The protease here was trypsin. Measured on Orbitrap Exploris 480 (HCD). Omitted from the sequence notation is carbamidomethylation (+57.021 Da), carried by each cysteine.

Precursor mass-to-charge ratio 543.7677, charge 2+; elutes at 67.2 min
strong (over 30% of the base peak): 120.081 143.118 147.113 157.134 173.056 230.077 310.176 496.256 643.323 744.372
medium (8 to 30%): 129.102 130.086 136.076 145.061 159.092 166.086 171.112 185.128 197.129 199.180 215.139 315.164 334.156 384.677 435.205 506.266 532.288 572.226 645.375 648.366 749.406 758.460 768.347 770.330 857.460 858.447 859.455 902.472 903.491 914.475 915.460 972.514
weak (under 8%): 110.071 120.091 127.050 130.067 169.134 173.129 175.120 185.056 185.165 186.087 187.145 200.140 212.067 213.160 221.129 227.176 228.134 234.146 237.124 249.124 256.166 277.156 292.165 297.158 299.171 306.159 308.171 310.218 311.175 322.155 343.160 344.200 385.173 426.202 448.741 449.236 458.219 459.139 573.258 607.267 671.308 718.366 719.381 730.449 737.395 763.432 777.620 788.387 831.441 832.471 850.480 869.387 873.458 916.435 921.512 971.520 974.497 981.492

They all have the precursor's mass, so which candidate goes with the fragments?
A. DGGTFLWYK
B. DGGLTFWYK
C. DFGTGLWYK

B fits best. Count the b and y ions that match: 7 for A, 10 for B and 3 for C.

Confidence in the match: very strong
Assigned peaks:
120.081: imm. F
129.102: y1-18
130.086: y1-17
136.076: imm. Y
143.118: internal GL-28
145.061: a2
147.113: y1
159.092: imm. W
171.112: internal GL
173.056: b2
187.145: internal LT-28
197.129: internal LT-18
212.067: b3-18
215.139: internal LT
221.129: internal TF-28
228.134: internal GGL
230.077: b3
249.124: internal TF
292.165: y2-18
306.159: internal FW-28
310.176: y2
315.164: a4
334.156: internal FW
343.160: b4
426.202: b5-18
435.205: internal TFW
448.741: y7-18^2
496.256: y3
643.323: y4
744.372: y5
857.460: y6
914.475: y7